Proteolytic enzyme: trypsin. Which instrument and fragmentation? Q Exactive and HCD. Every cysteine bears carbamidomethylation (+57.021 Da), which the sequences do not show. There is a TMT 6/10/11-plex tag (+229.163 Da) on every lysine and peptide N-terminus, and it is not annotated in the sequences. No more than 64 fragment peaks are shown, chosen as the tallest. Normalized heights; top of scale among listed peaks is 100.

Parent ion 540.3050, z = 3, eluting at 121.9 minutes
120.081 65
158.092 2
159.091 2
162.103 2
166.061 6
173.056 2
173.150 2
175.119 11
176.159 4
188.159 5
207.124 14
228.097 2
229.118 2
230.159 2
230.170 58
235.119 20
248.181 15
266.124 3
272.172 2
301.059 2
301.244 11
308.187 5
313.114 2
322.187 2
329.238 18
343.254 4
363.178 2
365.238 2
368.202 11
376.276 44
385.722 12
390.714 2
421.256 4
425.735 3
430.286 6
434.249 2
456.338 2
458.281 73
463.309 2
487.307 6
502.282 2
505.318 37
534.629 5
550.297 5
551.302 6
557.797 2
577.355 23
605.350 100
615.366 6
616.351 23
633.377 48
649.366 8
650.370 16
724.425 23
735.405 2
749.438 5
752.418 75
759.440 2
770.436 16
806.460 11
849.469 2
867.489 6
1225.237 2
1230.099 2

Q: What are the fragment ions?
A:
imm(F)	120.081
PH-28 internal	207.124
whole tag	230.170
PH internal	235.119
HQ internal	266.124
a1	301.244
y3-18^2	308.187
b1	329.238
PHQ internal	363.178
y1	376.276
y4^2	385.722
y5-17^2	425.735
a2	430.286
y5^2	434.249
b2	458.281
y2-18	487.307
y2	505.318
precursor-17^3	534.629
b7^2	557.797
a3	577.355
b3	605.350
y3-18	615.366
y3-17	616.351
y3	633.377
a4	724.425
b4	752.418
y4	770.436
b5	849.469
y5	867.489

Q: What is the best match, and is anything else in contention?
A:
  VEFFPHQEK, probability 0.99

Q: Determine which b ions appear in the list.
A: b1, b2, b3, b4, b5 and b7.

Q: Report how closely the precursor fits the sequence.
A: The computed m/z is 540.3046; the error is therefore +0.7 ppm.